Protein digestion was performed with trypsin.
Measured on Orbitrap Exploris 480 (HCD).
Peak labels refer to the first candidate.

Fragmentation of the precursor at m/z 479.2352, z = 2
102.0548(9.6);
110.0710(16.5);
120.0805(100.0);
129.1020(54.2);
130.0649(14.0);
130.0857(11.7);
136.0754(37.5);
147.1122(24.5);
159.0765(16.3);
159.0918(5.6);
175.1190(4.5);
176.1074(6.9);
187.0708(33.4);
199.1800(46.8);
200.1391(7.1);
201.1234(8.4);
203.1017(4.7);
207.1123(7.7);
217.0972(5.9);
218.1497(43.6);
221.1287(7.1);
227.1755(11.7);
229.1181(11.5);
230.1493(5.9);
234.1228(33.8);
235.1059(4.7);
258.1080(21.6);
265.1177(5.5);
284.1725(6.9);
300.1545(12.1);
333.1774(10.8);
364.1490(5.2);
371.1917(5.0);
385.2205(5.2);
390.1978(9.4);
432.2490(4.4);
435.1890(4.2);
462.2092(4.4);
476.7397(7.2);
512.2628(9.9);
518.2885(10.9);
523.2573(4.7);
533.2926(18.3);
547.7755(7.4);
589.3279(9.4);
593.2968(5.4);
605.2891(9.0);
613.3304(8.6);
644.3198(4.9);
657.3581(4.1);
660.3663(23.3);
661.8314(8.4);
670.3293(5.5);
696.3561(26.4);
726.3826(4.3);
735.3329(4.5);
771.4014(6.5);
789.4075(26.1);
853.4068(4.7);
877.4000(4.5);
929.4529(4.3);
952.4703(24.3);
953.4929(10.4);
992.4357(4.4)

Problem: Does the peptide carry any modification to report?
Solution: No, there is none to report.

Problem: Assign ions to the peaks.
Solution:
147.1122 → y1 +K
218.1497 → y2 +A
333.1774 → y3 +D
432.2490 → y4 +V
533.2926 → y5 +T
696.3561 → y6 +Y
129.1020 → y1-H2O
130.0857 → y1-NH3
200.1391 → y2-H2O
201.1234 → y2-NH3
234.1228 → a2
120.0805 → imm F
136.0754 → imm Y

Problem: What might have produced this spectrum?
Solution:
1) NFYTVDAK	99%
Likely co-fragmented peptide: ILDAAYEAAKGDAK (3+), giving b2 227.1755, y4 390.1978, y6 589.3279, y7 660.3663, y8 789.4075, y9 952.4703